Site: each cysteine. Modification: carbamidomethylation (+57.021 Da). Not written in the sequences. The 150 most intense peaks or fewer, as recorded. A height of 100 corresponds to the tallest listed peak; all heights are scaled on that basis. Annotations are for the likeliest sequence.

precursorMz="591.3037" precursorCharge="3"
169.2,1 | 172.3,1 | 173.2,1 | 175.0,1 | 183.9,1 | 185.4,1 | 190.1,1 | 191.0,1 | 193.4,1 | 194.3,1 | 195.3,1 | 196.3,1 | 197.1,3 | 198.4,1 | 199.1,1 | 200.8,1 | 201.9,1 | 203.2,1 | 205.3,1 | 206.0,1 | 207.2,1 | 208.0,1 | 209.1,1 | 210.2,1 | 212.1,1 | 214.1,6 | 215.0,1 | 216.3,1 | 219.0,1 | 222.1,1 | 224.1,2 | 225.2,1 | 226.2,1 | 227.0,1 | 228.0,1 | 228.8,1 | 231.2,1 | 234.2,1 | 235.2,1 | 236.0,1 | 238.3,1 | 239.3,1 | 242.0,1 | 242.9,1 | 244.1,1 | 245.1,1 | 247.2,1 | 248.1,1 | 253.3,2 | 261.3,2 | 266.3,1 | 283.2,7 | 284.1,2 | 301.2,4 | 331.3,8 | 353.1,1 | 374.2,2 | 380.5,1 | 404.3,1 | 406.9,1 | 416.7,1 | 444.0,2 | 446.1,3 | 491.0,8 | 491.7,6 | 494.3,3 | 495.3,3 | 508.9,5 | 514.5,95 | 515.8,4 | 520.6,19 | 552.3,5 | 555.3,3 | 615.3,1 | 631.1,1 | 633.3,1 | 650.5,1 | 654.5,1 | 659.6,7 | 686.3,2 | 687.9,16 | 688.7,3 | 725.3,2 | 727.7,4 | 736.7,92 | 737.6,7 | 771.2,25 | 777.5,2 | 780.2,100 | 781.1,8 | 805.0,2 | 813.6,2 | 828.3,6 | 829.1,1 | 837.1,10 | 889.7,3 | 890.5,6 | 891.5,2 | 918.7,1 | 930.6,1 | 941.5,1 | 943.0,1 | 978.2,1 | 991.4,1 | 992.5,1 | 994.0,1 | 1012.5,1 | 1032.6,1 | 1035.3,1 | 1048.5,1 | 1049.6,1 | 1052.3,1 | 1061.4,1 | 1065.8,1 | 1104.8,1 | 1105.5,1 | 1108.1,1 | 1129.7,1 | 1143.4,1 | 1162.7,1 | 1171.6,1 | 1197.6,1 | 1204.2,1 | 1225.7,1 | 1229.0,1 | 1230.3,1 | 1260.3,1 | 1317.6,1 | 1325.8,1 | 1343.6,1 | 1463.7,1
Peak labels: 197.1 [b2-NH3]; 214.1 [b2]; 283.2 [b3-H2O]; 301.2 [b3]; 494.3 [b6-H2O]; 514.5 [y15-H2O^3+]; 520.6 [y15^3+]; 659.6 [y12^2+]; 687.9 [y13^2+]; 725.3 [y6]; 736.7 [y14^2+]; 771.2 [y15-H2O^2+]; 780.2 [y15^2+]; 837.1 [y16^2+]
Candidate peptides:
  VNSPGGGVYESAEIHKK - high, 99%
PTMs: none; Chemical formula: C77H122N22O26; Error: -0.4 ppm; Intensity explained: 73%; Cleavages seen: 6 of 16; Protein match: Putative signal peptide peptidase SppA (sppA, O34525); Organism: Bacillus subtilis; Measured neutral mass: 1770.889 Da

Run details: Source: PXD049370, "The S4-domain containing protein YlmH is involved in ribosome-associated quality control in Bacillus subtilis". Species: Bacillus subtilis subsp. subtilis str. 168. Conditions of this sample: strain: 168; material: cells; medium: LB; extract: anti-FLAG affinity pull-down, in-gel tryptic digest. Enzyme: trypsin. Measurements were performed with Q Exactive Plus as the instrument. The fragment scans are low resolution (about ±0.5 m/z).